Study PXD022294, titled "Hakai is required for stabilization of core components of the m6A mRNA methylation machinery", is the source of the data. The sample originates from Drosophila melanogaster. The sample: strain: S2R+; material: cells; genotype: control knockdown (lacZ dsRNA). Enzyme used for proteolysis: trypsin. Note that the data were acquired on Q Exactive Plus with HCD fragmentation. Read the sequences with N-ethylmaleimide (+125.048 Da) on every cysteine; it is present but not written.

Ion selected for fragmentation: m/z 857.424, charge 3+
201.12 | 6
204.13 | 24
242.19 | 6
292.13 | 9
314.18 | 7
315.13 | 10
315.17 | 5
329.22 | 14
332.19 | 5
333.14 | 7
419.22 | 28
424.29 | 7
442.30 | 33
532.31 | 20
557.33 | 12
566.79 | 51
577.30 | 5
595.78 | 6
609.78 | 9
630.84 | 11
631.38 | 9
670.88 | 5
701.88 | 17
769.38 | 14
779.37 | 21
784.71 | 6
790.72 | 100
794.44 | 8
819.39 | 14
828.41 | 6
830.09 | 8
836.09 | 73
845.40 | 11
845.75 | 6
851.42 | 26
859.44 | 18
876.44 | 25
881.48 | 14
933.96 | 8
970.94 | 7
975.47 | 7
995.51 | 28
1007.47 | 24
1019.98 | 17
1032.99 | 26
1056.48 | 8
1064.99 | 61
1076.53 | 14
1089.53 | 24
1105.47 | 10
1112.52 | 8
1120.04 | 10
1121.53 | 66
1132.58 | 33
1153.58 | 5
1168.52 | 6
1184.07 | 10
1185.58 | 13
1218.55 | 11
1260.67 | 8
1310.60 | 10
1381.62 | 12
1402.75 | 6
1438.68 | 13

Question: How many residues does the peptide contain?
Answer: 23 amino acid residues.

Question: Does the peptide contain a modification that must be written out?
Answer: Yes, it is modified: oxidation on M6.

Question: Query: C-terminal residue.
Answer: K, lysine.

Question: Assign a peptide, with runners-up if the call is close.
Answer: SLKIDM[Oxidation]DGYEAAKHNSYVLSQGK, probability 99%

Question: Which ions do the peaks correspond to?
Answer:
- y2, 204.13
- y3, 332.19
- y4, 419.22
- y5, 532.31
- y6, 631.38
- y7, 794.44
- y8, 881.48
- y9, 995.51
- y10, 1132.58
- y10(2+), 566.79
- y11, 1260.67
- y11(2+), 630.84
- y13, 1402.75
- y13(2+), 701.88
- y16(2+), 876.44
- y17(2+), 933.96
- y18(2+), 1007.47
- y19(2+), 1064.99
- y20(2+), 1121.53
- y21(2+), 1185.58
- y21(3+), 790.72
- y22(3+), 828.41
- b2, 201.12
- b3, 329.22
- b4, 442.30
- b5, 557.33
- b7, 819.39
- b10, 1168.52
- b12, 1310.60
- b13, 1438.68
- b15(2+), 845.40
- b18(2+), 1019.98
- b19(2+), 1076.53
- b20(2+), 1120.04
- b21(2+), 1184.07
- y3-H2O, 314.18
- y3-NH3, 315.17
- y18-CH4SO(2+), 975.47
- y19-CH4SO(2+), 1032.99
- y19-NH3(2+), 1056.48
- y20-CH4SO(2+), 1089.53
- y20-H2O(2+), 1112.52
- y21-CH4SO(2+), 1153.58
- b4-H2O, 424.29
- b14-H2O(2+), 779.37
- precursor-CH4SO(3+), 836.09
- precursor-H2O(3+), 851.42
- internal LK, 242.19